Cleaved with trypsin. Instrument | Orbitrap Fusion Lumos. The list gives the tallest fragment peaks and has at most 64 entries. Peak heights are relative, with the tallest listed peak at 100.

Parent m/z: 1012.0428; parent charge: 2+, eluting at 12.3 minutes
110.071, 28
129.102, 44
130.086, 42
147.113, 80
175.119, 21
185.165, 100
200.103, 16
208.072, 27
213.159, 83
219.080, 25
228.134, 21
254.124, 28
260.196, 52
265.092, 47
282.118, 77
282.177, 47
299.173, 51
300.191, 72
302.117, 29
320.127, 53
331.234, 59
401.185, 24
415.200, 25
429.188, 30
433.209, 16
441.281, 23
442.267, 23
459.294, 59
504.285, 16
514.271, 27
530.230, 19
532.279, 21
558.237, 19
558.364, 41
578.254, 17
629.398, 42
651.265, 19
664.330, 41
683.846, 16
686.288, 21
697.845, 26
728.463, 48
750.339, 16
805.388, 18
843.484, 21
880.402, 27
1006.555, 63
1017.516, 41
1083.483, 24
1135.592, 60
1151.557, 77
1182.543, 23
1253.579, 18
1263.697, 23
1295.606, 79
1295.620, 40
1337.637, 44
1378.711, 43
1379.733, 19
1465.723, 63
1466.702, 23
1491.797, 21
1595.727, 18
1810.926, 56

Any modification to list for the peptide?
None.

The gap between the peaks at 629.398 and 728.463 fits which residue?
Gap: 99.065 | Match: valine (V) | Residue mass: 99.068

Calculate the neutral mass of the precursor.
Applying (m/z − 1.00728) × 2 yields 2022.071 Da.

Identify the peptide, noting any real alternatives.
IVSMTLDKEYDVAVQAIK
Estimated probability: 99%
Competing matches: none found

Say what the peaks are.
129.102 = y1-H2O, 130.086 = y1-NH3, 147.113 = y1, 185.165 = a2, 200.103 = int QA, 213.159 = b2, 219.080 = int SM, 228.134 = int VQ, 260.196 = y2, 282.177 = b3-H2O, 299.173 = int AVQ, 300.191 = b3, 302.117 = int SMT-H2O, 320.127 = int SMT, 331.234 = y3, 433.209 = int SMTL, 441.281 = y4-H2O, 442.267 = y4-NH3, 459.294 = y4, 504.285 = a5, 514.271 = b5-H2O, 532.279 = b5, 558.364 = y5, 629.398 = y6, 697.845 = b12++, 728.463 = y7, 843.484 = y8, 1006.555 = y9, 1017.516 = b9, 1135.592 = y10, 1263.697 = y11, 1295.620 = b11, 1378.711 = y12, 1465.723 = b13, 1491.797 = y13, 1810.926 = y16

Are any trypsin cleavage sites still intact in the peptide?
1, on the C-terminal side of K8.

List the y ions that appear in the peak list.
y1, y2, y3, y4, y5, y6, y7, y8, y9, y10, y11, y12, y13 and y16.